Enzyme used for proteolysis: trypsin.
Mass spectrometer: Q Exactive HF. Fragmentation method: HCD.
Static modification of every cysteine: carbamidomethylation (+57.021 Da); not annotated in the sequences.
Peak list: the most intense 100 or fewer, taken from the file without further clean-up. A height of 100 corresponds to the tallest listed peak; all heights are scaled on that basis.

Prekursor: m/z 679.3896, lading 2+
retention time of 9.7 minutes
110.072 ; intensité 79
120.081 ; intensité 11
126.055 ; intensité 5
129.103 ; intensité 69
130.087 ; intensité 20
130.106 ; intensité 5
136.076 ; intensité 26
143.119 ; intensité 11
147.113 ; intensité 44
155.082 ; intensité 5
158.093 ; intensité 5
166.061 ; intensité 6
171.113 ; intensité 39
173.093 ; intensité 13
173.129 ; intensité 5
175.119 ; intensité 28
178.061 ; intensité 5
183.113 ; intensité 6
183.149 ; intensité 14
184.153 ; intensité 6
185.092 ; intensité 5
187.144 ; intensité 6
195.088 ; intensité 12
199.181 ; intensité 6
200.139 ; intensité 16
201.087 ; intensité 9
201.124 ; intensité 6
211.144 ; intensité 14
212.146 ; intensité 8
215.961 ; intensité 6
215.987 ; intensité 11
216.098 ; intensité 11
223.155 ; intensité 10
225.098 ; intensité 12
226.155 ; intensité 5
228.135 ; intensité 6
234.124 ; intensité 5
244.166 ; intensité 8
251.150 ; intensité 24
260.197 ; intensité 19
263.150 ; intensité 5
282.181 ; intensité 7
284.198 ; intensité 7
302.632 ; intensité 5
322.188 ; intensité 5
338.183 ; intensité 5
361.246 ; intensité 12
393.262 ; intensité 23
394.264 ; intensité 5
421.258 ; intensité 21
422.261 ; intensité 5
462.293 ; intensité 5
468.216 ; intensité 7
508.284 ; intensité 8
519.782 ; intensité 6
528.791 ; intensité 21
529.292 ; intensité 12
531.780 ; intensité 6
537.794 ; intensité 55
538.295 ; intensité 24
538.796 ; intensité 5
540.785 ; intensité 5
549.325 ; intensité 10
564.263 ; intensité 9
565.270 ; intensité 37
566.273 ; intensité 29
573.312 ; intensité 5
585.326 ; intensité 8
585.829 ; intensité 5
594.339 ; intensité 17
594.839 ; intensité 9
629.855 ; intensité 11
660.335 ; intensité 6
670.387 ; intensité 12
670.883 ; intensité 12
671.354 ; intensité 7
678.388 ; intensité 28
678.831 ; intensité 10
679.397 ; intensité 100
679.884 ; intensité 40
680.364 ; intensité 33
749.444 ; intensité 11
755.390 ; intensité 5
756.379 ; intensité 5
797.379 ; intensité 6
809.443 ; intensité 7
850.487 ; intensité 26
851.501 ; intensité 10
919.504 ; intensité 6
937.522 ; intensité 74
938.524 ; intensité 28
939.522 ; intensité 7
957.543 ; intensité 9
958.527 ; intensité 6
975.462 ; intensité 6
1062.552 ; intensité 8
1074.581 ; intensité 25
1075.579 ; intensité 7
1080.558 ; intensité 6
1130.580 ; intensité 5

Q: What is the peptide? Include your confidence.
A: VALHSTSLSTTLK (near certain)

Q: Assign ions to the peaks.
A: 110.07 imm. H, 129.10 y1-H2O, 130.09 y1-NH3, 130.11 y1-H2O isotope, 143.12 a2, 147.11 y1, 171.11 b2, 173.13 int(SL-CO), 183.11 int(SL-H2O), 201.12 int(SL), 223.16 int(LH-CO), 225.10 int(HS), 251.15 int(LH), 260.20 y2, 284.20 b3, 322.19 int(ALH), 338.18 int(LHS), 361.25 y3, 393.26 a4, 394.26 a4 isotope, 421.26 b4, 422.26 b4 isotope, 462.29 y4, 508.28 b5, 528.79 y10-H2O++, 529.29 y10-H2O++ isotope, 537.79 y10++, 538.30 y10++ isotope, 538.80 y10++ 2nd isotope, 540.79 b11-H2O++, 549.33 y5, 585.33 y11-H2O++, 585.83 y11-H2O++ isotope, 594.34 y11++, 594.84 y11++ isotope, 629.86 y12++, 670.39 precursor-H2O++, 670.88 precursor-NH3++, 749.44 y7, 809.44 b8, 850.49 y8, 919.50 y9-H2O, 937.52 y9, 938.52 y9 isotope, 939.52 y9 2nd isotope, 1074.58 y10, 1075.58 y10 isotope, 1080.56 b11-H2O

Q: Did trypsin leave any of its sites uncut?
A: The peptide contains none.